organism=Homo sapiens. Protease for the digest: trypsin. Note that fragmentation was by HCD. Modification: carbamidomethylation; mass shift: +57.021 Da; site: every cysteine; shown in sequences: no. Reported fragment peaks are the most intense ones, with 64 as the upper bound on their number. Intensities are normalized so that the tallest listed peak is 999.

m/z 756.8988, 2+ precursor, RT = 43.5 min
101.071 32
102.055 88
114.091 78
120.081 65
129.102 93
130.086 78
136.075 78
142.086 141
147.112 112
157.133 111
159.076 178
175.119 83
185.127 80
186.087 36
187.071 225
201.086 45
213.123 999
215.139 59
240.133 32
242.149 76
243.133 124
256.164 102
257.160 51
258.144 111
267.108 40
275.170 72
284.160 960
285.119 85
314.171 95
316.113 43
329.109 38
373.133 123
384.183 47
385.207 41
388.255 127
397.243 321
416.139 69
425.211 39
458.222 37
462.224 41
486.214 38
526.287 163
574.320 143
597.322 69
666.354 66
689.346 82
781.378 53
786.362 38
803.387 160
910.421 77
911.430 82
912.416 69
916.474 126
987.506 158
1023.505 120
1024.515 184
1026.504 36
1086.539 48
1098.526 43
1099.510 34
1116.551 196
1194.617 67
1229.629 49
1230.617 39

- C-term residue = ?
  Lysine, K.

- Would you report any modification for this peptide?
  Yes, the following: acetylation on the N-terminus.

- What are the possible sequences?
  [Acetyl]-VAAIEALNDGELQK, 99%

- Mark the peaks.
  101.071: imm(Q), 102.055: imm(E), 114.091: a1, 129.102: y1-H2O, 130.086: y1-NH3, 142.086: b1, 147.112: y1, 159.076: int. GE-CO, 185.127: a2, 187.071: int. GE, 201.086: int. EA, 213.123: b2, 215.139: int. IE-CO, 242.149: int. LQ, 243.133: int. IE, 256.164: a3, 257.160: y2-H2O, 258.144: y2-NH3, 275.170: y2, 284.160: b3, 314.171: int. AIE, 385.207: int. AAIE, 388.255: y3, 397.243: b4, 416.139: int. NDGE, 526.287: b5, 574.320: y5, 597.322: b6, 689.346: y6, 786.362: y7-NH3, 803.387: y7, 916.474: y8, 987.506: y9, 1116.551: y10, 1229.629: y11

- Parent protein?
  Putative protein FAM10A4 (ST13P4, Q8IZP2), residues 115 to 128; number of other genes with the same peptide: 1.